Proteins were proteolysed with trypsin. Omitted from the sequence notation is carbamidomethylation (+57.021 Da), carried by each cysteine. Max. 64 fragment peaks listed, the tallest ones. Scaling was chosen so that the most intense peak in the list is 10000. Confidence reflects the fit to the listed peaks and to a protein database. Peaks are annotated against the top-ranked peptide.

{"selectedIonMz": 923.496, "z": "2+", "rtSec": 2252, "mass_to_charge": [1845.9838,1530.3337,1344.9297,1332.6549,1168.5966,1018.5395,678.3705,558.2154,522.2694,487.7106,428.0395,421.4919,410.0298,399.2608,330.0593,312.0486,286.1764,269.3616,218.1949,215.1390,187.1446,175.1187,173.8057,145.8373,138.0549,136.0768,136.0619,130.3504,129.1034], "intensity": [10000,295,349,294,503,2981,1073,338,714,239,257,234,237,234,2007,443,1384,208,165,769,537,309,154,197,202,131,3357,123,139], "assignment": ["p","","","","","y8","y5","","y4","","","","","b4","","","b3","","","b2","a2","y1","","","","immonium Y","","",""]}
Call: TIALVGASDKPDRPSYR (confidence 90%)
Modifications: none | Molecular formula: C80H132N24O26 | Intensity explained: 65% | Backbone bonds with an ion: 7 of 16 | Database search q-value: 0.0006 | Measured neutral mass: 1844.977 Da